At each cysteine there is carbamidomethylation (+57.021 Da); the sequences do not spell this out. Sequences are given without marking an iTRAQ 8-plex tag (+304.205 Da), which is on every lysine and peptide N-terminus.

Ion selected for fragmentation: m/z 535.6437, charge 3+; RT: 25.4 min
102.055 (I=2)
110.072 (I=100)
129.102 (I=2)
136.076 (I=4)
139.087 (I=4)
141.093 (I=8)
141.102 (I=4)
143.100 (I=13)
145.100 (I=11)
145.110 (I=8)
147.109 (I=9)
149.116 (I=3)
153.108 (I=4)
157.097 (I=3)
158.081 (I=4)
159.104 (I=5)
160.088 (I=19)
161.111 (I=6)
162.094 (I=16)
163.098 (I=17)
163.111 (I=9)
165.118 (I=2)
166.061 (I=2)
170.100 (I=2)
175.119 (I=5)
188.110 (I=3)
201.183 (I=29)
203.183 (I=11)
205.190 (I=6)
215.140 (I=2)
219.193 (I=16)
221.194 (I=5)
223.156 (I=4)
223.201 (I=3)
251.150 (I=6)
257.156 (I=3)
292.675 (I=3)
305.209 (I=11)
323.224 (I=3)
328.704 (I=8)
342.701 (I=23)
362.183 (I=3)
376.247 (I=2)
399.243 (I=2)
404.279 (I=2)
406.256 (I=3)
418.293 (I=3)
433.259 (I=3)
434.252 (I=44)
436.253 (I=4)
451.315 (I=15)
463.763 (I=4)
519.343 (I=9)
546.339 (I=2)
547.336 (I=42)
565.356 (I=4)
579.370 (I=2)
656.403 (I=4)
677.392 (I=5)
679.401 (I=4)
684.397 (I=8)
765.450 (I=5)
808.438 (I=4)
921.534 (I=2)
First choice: EIHLENNK
Match probability: 0.99
Monoisotopic mass: 1603.9143 Da; Error: -3.1 ppm; Bond coverage: 7 of 7; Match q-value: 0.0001; Organism: Homo sapiens
What each peak is: {"451.315": "y1", "565.356": "y2", "679.401": "y3", "808.438": "y4", "921.534": "y5", "434.252": "b1", "547.336": "b2", "684.397": "b3", "342.701": "b3^2", "399.243": "b4^2", "463.763": "b5^2", "406.256": "a1", "519.343": "a2", "656.403": "a3", "223.156": "int(IH-28)", "251.150": "int(IH)", "102.055": "imm E", "110.072": "imm H", "305.209": "whole tag"}

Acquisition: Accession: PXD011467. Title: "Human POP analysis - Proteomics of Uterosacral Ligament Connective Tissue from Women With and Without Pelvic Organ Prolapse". The origin of the sample is Homo sapiens. The sample: material: uterosacral ligament connective tissue. Cleaved with trypsin. The instrument in this experiment was Q Exactive.